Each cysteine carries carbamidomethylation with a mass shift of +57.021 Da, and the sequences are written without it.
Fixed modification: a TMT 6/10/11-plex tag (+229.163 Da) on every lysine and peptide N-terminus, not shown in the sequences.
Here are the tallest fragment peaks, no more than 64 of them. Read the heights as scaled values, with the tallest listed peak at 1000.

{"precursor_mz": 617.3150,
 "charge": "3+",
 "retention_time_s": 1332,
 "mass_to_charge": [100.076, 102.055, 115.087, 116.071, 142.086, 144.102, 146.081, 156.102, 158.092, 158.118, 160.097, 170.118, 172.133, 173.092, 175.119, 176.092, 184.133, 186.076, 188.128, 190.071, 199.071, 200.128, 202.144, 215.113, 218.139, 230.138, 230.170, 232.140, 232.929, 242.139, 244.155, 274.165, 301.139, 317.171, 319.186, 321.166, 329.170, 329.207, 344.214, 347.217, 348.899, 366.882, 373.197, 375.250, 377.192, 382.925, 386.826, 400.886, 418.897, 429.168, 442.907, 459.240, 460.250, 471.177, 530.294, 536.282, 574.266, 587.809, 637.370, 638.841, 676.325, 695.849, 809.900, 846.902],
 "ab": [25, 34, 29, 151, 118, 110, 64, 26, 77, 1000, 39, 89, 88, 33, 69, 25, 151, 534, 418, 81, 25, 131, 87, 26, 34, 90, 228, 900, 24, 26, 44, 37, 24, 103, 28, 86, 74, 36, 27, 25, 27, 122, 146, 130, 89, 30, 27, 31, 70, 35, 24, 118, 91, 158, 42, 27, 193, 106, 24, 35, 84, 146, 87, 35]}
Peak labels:
y1 175.119
y2 232.140
y4 460.250
y6 676.325
y9++ 638.841
b1 344.214
b2 459.240
b3 574.266
b5++ 530.294
b6++ 587.809
b8++ 695.849
b10++ 809.900
y1-NH3 158.092
y2-NH3 215.113
intact tag 230.170
Best match: NDDQKDTDLDGR
Reliability: very strong
PTMs: only the fixed ones; Calculated monoisotopic mass: 1848.9219 Da; Mass error: +0.7 ppm; Share of listed intensity explained: 31%; Precursor neutral mass: 1848.923 Da; Residues the ladder does not order: Q4-K5, T7-D8, L9-D10

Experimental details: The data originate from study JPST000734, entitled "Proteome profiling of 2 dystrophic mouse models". The material is from Mus musculus. Sample details: strain: C57BL/6 background; material: tibialis anterior muscle; health: mixed: healthy and Duchenne muscular dystrophy models; time: 16 weeks of age; multiplexed genotypes: wild type, mdx, mdx52 (3 mice each); fraction: IEF fraction 12. Digestion of the proteins employed trypsin. Fragmentation was carried out by HCD, with Q Exactive as the instrument.